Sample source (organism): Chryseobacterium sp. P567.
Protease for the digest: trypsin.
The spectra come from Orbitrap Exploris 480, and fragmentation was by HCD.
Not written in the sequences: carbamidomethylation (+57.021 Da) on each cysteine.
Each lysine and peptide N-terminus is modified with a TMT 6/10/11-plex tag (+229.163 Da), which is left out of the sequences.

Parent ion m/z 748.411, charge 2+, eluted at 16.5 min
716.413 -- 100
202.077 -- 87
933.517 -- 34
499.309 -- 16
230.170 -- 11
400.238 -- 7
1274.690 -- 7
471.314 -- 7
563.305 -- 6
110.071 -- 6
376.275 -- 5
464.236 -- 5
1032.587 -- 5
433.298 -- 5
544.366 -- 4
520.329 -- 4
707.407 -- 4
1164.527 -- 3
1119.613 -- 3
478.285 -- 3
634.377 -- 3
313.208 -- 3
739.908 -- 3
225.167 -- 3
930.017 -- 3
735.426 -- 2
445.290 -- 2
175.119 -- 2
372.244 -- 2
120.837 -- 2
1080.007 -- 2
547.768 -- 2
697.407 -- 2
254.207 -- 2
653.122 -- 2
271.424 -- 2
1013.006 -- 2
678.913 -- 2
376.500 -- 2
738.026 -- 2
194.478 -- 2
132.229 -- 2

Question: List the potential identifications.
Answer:
- M[Oxidation]SVPTTNSGK | very high

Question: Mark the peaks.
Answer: 230.170: intact tag; 376.275: y1; 400.238: b2-CH4SO; 433.298: y2; 464.236: b2; 499.309: b3-CH4SO; 520.329: y3; 563.305: b3; 634.377: y4; 697.407: b5-CH4SO; 716.413: p-CH4SO^2+; 735.426: y5; 933.517: y7; 1032.587: y8; 1119.613: y9

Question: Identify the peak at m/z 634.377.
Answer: m/z 634.377 = y4; the last 4 residues (NSGK), charge 1+.

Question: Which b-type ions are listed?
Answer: b2 and b3.

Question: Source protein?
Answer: HlyD family efflux transporter periplasmic adaptor subunit (EU348_20230, A0A411DSM0, Chryseobacterium indologenes), residues 333 to 342.